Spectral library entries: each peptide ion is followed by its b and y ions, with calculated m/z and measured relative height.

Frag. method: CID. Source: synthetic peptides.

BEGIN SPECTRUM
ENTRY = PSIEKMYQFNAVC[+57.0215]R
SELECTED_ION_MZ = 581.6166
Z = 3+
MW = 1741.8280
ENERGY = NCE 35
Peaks
823.395[100] <y13 2+>
779.879[79] <y12 2+>
619.298[37] <y5>
723.337[35] <y11 2+>
505.255[29] <y4>
766.366[28] <y6>
434.218[27] <y3>
562.776[21] <b9 2+>
427.219[12] <b4>
658.816[12] <y10 2+>
335.150[11] <y2>
489.242[8] <b8 2+>
977.476[7] <b8>
185.092[6] <b2>
217.613[5] <y3 2+>
529.248[5] <y8 2+>
555.314[4] <b5>
655.316[4] <b11 2+>
849.417[4] <b7>
894.425[4] <y7>
686.354[3] <b6>
704.850[3] <b12 2+>
1057.488[3] <y8>
175.119[2] <y1>
298.176[2] <b3>
383.687[2] <y6 2+>
425.212[2] <b7 2+>
784.865[2] <b13 2+>
1124.544[2] <b9>
1188.529[2] <y9>
310.153[1] <y5 2+>
447.716[1] <y7 2+>
594.768[1] <y9 2+>
END SPECTRUM

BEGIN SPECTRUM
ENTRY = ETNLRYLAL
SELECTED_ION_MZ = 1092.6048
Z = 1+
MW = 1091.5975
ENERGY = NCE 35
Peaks
963.562[100] <y8>
961.510[59] <b8>
614.326[32] <b5>
862.515[17] <y7>
890.473[15] <b7>
748.472[12] <y6>
777.389[10] <b6>
635.388[8] <y5>
458.225[3] <b4>
END SPECTRUM

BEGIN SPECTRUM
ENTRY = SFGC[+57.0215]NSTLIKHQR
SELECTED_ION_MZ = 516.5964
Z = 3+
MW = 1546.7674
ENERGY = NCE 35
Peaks
657.341[100] <y11 2+>
235.108[6] <b2>
628.830[4] <y10 2+>
548.815[3] <y9 2+>
440.236[1] <y3>
END SPECTRUM

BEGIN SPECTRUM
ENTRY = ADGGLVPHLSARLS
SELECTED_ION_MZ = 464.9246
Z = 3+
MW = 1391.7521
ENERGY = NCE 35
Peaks
490.288[100] <y9 2+>
603.851[49] <y12 2+>
440.754[41] <y8 2+>
546.830[23] <y10 2+>
392.227[12] <y7 2+>
661.365[7] <y13 2+>
187.071[6] <b2>
446.272[5] <y4>
414.198[4] <b5>
533.304[4] <y5>
575.341[4] <y11 2+>
513.267[3] <b6>
880.500[2] <y8>
474.251[1] <b10 2+>
646.388[1] <y6>
END SPECTRUM

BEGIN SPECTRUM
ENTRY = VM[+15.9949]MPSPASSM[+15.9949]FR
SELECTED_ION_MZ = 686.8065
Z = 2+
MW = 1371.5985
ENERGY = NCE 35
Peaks
995.461[100] <y9>
1126.502[84] <y10>
563.755[78] <y10 2+>
247.111[37] <b2>
378.152[24] <b3>
637.272[22] <y11 2+>
811.377[21] <y7>
643.287[9] <y5>
562.236[7] <b5>
898.409[6] <y8>
1198.494[6] <b11>
730.326[5] <b7>
322.187[4] <y2>
498.234[4] <y9 2+>
556.255[4] <y4>
1051.426[4] <b10>
659.289[3] <b6>
817.358[3] <b8>
469.223[1] <y3>
904.390[1] <b9>
END SPECTRUM

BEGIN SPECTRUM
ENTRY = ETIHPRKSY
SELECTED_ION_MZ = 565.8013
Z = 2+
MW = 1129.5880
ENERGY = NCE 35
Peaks
650.362[100] <y5>
394.214[28] <y6 2+>
787.421[25] <y6>
481.241[20] <b4>
475.264[19] <b8 2+>
501.280[18] <y8 2+>
450.756[14] <y7 2+>
431.748[5] <b7 2+>
397.208[3] <y3>
231.098[2] <b2>
269.113[2] <y2>
553.309[2] <y4>
734.394[2] <b6>
862.489[2] <b7>
900.505[2] <y7>
END SPECTRUM

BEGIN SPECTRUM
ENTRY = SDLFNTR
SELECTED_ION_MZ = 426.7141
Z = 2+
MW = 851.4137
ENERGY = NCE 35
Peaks
537.278[100] <y4>
650.362[72] <y5>
390.210[69] <y3>
316.150[40] <b3>
325.685[32] <y5 2+>
203.066[30] <b2>
463.219[18] <b4>
175.119[15] <y1>
276.167[9] <y2>
577.262[4] <b5>
383.198[3] <y6 2+>
678.309[2] <b6>
765.389[2] <y6>
END SPECTRUM

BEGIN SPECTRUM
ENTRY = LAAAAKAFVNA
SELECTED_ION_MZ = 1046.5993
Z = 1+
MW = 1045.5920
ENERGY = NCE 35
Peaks
843.509[100] <b9>
744.440[38] <b8>
957.552[30] <b10>
597.372[24] <b7>
526.335[11] <b6>
649.367[10] <y6>
720.404[9] <y7>
398.240[5] <b5>
791.441[5] <y8>
862.478[5] <y9>
933.515[3] <y10>
327.203[2] <b4>
END SPECTRUM

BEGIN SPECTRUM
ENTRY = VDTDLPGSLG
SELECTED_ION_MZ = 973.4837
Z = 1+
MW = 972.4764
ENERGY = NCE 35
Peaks
898.452[100] <b9>
430.230[76] <y5>
785.368[19] <b8>
543.314[6] <y6>
431.177[3] <b4>
544.261[3] <b5>
698.336[3] <b7>
641.314[2] <b6>
759.388[2] <y8>
END SPECTRUM

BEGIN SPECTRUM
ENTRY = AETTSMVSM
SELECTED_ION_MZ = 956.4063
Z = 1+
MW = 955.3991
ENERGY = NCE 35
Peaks
720.323[100] <b7>
807.355[41] <b8>
621.255[30] <b6>
756.327[11] <y7>
467.199[7] <y4>
490.214[7] <b5>
655.279[6] <y6>
302.135[4] <b3>
403.182[4] <b4>
554.231[4] <y5>
END SPECTRUM

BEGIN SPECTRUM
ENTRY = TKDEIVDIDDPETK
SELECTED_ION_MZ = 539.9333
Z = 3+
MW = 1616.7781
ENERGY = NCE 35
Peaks
704.310[100] <y6>
686.372[46] <b6>
466.714[42] <y8 2+>
801.399[34] <b7>
401.203[30] <b7 2+>
409.201[30] <y7 2+>
457.745[30] <b8 2+>
932.421[30] <y8>
587.304[29] <b5>
516.248[28] <y9 2+>
589.283[25] <y5>
343.690[24] <b6 2+>
515.259[24] <b9 2+>
474.219[18] <b4>
817.394[16] <y7>
572.790[12] <y10 2+>
736.344[12] <b13 2+>
230.150[5] <b2>
914.483[5] <b8>
248.160[3] <y2>
685.820[3] <b12 2+>
237.613[2] <b4 2+>
295.145[2] <y5 2+>
352.659[2] <y6 2+>
294.155[1] <b5 2+>
694.825[1] <y12 2+>
END SPECTRUM

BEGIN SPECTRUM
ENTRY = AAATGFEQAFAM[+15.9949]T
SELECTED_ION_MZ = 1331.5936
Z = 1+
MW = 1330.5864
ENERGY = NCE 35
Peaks
1212.535[100] <b12>
1065.500[70] <b11>
994.463[67] <b10>
847.394[34] <b9>
1189.519[20] <y11>
776.357[19] <b8>
1118.482[14] <y10>
684.302[12] <y6>
1017.435[7] <y9>
813.345[6] <y7>
648.299[4] <b7>
960.413[2] <y8>
519.256[1] <b6>
556.244[1] <y5>
END SPECTRUM

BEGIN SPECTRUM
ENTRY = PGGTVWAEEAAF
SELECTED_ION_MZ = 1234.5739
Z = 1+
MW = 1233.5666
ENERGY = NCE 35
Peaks
1069.495[100] <b11>
998.458[69] <b10>
927.421[36] <b9>
798.378[25] <b8>
598.298[13] <b6>
669.336[11] <b7>
823.362[9] <y7>
922.430[5] <y8>
412.219[3] <b5>
1023.478[3] <y9>
END SPECTRUM